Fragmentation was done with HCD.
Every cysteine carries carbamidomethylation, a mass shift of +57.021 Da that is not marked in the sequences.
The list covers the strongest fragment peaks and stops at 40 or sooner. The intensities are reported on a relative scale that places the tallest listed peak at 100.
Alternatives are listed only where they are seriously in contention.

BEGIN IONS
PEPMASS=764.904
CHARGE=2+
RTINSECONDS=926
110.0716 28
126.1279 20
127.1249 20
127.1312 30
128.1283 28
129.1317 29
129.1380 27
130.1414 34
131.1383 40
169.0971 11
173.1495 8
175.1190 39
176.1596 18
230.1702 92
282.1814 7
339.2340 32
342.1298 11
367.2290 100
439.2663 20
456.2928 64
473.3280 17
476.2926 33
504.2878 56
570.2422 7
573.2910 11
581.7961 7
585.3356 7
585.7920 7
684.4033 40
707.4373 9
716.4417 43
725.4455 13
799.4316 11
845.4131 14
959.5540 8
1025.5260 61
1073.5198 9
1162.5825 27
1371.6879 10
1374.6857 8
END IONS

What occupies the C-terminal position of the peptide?
Arginine, R.

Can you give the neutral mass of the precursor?
First m/z − 1.00728, then × 2: 1527.793 Da.

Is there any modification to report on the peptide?
No, none to report.

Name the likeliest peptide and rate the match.
TKHHPEDVEPALR, 0.90

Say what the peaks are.
H immonium: 110.07
y1+: 175.12
internal PAL: 282.18
internal PED: 342.13
y4-NH3+: 439.27
y4+: 456.29
internal PEDVE: 570.24
y10++: 581.80
y5+: 585.34
y6+: 684.40
y7+: 799.43
y9+: 1025.53
y10+: 1162.58

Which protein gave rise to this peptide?
Aldo-keto reductase family 1 member A1 (AKR1A1, P14550), residues 84 to 96.